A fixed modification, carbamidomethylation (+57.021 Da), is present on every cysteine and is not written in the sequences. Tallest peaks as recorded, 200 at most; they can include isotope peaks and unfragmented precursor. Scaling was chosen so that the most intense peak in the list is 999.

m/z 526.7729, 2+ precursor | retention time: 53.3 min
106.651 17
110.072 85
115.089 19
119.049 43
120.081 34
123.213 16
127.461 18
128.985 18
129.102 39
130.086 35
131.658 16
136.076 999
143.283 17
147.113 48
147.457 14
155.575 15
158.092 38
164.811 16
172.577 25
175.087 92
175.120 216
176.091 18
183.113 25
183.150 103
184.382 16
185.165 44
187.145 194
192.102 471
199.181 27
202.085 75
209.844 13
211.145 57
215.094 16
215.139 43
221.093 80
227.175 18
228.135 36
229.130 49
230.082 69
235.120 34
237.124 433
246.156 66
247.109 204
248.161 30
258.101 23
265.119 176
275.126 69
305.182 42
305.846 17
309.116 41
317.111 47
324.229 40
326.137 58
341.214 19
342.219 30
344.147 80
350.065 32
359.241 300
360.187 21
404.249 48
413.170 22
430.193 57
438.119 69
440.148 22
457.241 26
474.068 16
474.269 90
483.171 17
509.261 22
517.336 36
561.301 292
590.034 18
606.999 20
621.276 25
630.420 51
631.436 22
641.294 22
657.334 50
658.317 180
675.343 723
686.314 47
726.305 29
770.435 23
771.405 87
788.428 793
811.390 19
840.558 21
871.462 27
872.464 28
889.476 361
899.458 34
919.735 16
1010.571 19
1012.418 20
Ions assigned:
imm. Y	136.076
y7	788.428
y6	675.343
a2	237.124
y8	889.476
y3	359.241
y5	561.301
y1	175.120
b2-H2O	247.109
internal TL-CO	187.145
y6-NH3	658.317
b2	265.119
y4	474.269
y7-NH3	771.405
y2	246.156
internal LNSD	430.193
y6-H2O	657.334
y2-NH3	229.130
internal NSD	317.111
internal TL	215.139
y1-NH3	158.092
internal LN	228.135
y3-NH3	342.219
y8-H2O 13C	872.464
y8-H2O	871.462
y4-NH3	457.241
What it could be: {"YTLNSDLAR": 0.99}
Molecular formula: C45H73N13O16
Share of listed intensity explained: 67%
Backbone bonds with an ion: 8 of 8
Neutral mass: 1051.531 Da
Stretches of unproven order: none

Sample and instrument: Sample: Homo sapiens. Fragmentation used: HCD.